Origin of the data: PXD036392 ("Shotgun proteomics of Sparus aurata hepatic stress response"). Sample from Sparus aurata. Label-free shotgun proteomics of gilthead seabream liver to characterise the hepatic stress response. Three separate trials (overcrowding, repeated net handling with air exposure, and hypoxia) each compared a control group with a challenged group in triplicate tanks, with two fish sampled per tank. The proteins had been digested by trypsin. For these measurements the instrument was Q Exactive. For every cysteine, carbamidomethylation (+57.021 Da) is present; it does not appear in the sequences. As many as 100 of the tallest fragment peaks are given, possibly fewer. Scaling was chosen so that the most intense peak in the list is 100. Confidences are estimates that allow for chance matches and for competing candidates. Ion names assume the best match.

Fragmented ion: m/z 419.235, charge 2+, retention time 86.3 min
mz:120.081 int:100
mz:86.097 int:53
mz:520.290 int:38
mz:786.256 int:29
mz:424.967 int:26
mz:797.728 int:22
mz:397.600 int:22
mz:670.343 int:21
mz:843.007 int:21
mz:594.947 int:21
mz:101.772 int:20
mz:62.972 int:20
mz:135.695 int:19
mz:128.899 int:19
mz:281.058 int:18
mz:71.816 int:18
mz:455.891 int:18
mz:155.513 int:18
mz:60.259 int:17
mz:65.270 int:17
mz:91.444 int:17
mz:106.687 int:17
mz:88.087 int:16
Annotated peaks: 86.097 imm L/I | 120.081 imm F | 520.290 y(4)
Proposed peptide: FGLMTLR, 60%
Precursor neutral mass: 836.455 Da